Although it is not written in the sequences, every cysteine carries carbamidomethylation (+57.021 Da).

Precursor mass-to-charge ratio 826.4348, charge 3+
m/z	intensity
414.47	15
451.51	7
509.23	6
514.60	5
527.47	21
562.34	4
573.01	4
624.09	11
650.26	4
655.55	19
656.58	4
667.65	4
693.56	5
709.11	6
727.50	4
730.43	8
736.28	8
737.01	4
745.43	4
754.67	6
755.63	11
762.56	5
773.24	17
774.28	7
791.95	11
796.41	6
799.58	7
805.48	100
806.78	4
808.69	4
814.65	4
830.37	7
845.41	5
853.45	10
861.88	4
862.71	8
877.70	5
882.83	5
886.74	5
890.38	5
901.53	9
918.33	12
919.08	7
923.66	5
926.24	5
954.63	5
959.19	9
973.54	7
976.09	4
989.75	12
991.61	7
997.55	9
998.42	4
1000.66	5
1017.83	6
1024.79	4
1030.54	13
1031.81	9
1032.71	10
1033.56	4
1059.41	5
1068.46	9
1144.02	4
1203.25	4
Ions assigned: y4 at 414.47, y5 +L at 527.47, y6 +K at 655.55, y7 +V at 754.67, y8 +F at 901.53, y11^2+ +TED at 624.09, y14^2+ +EM(+15.99)S at 805.48, b7 at 755.63, b9 +LE at 997.55, b15^2+ at 862.71, b17^2+ +VK at 976.09, b18^2+ +L at 1032.71, b19^2+ +A at 1068.46, y6 13C at 656.58, b9 13C at 998.42
Best hit: GVDLEKLLEM(+15.99)STEDFVKLAPAR 90%
Mods: oxidation on M10; Theoretical neutral mass: 2476.2883 Da; Precursor mass error: -2.3 ppm; Share of listed intensity explained: 44%; Cleavages seen: 10 of 21; Protein: Small ribosomal subunit protein uS19 (RPS15, Q01855); Position in protein: 19-40; Taxon: Saccharomyces cerevisiae

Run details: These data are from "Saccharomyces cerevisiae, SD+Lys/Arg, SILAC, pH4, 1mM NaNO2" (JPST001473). Taxon: Saccharomyces cerevisiae. The sample: material: whole cells; medium: SD medium pH 4.0 with arginine and lysine; time: 1 h; extract: SDS-PAGE gel slice, trypsin digest; silac mix: light untreated control and heavy 1 mM NaNO2. The peptides result from digestion with trypsin. Instrument: LTQ Orbitrap; fragmentation: CID. Fragment m/z values are accurate only to about 0.5.